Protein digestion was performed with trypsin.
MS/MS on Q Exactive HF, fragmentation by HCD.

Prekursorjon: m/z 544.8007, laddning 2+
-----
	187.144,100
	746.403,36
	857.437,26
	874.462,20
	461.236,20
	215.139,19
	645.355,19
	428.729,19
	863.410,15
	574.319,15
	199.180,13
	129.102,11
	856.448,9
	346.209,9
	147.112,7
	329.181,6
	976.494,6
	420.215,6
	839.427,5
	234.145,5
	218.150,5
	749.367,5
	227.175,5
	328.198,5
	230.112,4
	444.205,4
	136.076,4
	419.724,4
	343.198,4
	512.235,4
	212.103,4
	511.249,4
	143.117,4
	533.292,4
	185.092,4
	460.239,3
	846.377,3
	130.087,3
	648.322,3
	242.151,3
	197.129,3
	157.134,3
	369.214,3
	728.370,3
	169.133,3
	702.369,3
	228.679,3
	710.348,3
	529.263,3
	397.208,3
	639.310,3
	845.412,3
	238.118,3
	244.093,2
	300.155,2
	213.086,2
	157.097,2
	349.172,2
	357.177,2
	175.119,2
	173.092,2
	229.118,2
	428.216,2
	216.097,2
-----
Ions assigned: 129.102 y1-H2O, 130.087 y1-NH3, 147.112 y1, 173.092 int TA, 187.144 a2, 197.129 b2-H2O, 212.103 int QT-H2O, 215.139 b2, 216.097 int DQ-CO, 218.150 y2, 229.118 int LD, 230.112 int QT, 242.151 int LQ, 244.093 int DQ, 300.155 int ALD, 328.198 y3-H2O, 329.181 y3-NH3, 343.198 b3, 346.209 y3, 357.177 int LDQ, 428.216 int ALDQ, 428.729 y8-H2O++, 444.205 y4-NH3, 461.236 y4, 574.319 y5, 645.355 y6, 746.403 y7, 856.448 y8-H2O, 857.437 y8-NH3, 874.462 y8
First choice: TLQTALDQAK (prob. 99%)
Modifications: none | Molecular formula: C46H81N13O17 | Calculated mass: 1087.5873 Da | Error: -0.5 ppm | Matched intensity: 73%